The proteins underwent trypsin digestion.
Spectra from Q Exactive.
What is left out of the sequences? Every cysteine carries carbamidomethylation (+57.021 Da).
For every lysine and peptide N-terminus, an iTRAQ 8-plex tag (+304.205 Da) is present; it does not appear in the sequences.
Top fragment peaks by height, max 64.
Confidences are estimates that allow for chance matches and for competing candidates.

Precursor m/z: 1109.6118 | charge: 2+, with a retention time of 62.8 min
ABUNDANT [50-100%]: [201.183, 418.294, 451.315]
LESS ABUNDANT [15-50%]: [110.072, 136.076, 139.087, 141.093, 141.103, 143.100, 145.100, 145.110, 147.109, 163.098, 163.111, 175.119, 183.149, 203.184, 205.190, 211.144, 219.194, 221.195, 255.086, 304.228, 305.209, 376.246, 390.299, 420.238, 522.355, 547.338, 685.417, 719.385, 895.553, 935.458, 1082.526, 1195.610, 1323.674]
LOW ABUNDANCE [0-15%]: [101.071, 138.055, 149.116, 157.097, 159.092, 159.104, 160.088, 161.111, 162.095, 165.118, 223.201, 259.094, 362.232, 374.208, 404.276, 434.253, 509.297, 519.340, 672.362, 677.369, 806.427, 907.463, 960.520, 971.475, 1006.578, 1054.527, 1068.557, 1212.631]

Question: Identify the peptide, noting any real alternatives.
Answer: LEGDSEFLQPLYAK (99%)

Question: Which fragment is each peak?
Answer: 101.07 imm. Q; 136.08 imm. Y; 305.21 intact tag; 374.21 internal-PLY; 390.30 a(1); 418.29 b(1); 451.32 y(1); 519.34 a(2); 522.36 y(2); 547.34 b(2); 685.42 y(3); 719.39 b(4); 895.55 y(5); 907.46 a(6); 935.46 b(6); 1006.58 y(6)-NH3; 1054.53 a(7); 1082.53 b(7); 1195.61 b(8); 1323.67 b(9)

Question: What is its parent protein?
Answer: Delta-sarcoglycan (SGCD, Q92629), residues 78 to 91.